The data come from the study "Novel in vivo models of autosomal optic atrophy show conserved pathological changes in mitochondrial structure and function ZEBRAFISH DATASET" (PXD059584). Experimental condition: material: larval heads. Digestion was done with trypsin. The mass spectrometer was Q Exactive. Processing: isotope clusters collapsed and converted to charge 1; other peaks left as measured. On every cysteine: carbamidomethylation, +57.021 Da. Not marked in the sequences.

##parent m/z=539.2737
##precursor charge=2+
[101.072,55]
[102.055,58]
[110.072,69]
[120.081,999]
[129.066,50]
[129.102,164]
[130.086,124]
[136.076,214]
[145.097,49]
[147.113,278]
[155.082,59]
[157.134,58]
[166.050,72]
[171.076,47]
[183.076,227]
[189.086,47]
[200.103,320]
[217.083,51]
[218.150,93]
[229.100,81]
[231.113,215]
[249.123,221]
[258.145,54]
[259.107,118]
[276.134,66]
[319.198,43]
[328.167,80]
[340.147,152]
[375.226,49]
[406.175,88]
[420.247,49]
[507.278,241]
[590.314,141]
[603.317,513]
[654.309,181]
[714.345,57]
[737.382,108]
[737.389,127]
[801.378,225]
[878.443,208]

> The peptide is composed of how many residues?
Its length is 9 residues.

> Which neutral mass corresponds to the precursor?
1076.533 Da, calculated as (m/z − 1.00728) × 2.

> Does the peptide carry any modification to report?
None to report.

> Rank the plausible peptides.
AQFQPMVEK [fairly high, 95%]

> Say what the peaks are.
147.113 → y1
375.226 → y3
603.317 → y5
878.443 → y7
200.103 → b2
129.102 → y1-H2O
130.086 → y1-NH3
258.145 → y2-H2O
714.345 → y6-NH3
183.076 → b2-NH3
229.100 → PM internal
276.134 → QF internal
328.167 → PMV internal
101.072 → imm. Q
102.055 → imm. E
120.081 → imm. F

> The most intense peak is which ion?
m/z 120.081 = imm. F; the immonium ion of phenylalanine.